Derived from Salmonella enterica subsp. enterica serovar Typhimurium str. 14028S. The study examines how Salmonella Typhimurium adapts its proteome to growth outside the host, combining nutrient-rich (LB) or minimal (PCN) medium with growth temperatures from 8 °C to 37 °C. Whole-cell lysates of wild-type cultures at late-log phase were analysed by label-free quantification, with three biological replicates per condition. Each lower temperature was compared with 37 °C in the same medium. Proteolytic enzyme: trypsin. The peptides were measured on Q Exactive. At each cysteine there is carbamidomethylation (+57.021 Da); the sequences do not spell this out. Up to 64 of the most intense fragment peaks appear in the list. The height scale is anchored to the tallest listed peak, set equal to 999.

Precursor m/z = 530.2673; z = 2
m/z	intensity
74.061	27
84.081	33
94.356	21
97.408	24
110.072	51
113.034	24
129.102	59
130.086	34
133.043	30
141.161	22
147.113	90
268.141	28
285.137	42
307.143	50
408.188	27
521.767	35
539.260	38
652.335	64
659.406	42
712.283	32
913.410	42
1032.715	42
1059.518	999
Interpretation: (-17.03)-QRAEALTCK (very high, 99%)
Mods: cyclisation to pyroglutamate on the N-terminus
Elemental formula: C43H74N14O15S
Calculated monoisotopic mass: 1058.5179 Da
Precursor mass error: +2.0 ppm
Matched peaks:
* 147.11 = y_1
* 307.14 = y_2
* 408.19 = y_3
* 268.14 = b_2
* 539.26 = b_5
* 652.34 = b_6
* 913.41 = b_8
* 129.10 = y_1-H2O
* 130.09 = y_1-NH3
* 74.06 = immonium T
* 84.08 = immonium K-NH3
* 133.04 = immonium C(cam)